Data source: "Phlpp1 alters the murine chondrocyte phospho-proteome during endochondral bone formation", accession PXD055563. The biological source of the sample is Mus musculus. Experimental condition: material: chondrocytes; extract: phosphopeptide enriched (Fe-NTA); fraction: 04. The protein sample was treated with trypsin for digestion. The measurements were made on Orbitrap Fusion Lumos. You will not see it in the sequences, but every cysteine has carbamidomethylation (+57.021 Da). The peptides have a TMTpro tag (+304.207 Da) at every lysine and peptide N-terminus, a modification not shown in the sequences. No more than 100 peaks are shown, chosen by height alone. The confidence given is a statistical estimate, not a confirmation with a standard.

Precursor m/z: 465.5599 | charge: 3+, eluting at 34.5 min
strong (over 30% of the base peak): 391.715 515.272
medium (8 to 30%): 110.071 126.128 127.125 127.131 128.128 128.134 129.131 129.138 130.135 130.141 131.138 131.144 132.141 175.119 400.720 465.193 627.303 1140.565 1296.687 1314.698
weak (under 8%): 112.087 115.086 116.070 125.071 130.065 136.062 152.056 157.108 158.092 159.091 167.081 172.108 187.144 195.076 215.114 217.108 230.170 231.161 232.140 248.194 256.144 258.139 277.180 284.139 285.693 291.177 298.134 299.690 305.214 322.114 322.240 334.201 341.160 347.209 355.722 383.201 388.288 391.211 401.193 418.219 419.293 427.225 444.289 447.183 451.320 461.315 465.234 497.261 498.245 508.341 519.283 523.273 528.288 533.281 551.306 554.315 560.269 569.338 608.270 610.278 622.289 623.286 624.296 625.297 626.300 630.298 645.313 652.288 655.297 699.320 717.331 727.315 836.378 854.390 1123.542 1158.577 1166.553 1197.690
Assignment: RHS(ph)DPWGR
Assignment confidence: 0.99
Precursor mass error: +0.1 ppm | Share of listed intensity explained: 64% | Backbone bonds with an ion: 7 of 7 | Species: Mus musculus
Fragment ions: immonium H at 110.071; immonium R-NH3 at 112.087; reporter at 126.128; reporter at 127.125; reporter at 127.131; reporter at 128.128; reporter at 128.134; reporter at 129.131; reporter at 129.138; reporter at 130.135; reporter at 130.141; reporter at 131.138; reporter at 131.144; reporter at 132.141; y1-H2O at 157.108; y1-NH3 at 158.092; immonium W at 159.091; y1 at 175.119; y2-NH3 at 215.114; b1++ at 231.161; y2 at 232.140; int. PW-CO at 256.144; y4++ at 258.139; int. PW at 284.139; b2-NH3++ at 291.177; b2++ at 299.690; tag ion at 305.214; b3-H3PO4++ at 334.201; int. PWG at 341.160; b4-H3PO4++ at 391.715; y3-NH3 at 401.193; y3 at 418.219; b1 at 461.315; y4-H2O at 497.261; y4-NH3 at 498.245; y4 at 515.272; b6-H3PO4++ at 533.281; y5 at 630.298; y6-H3PO4 at 699.320; y7-H3PO4 at 836.378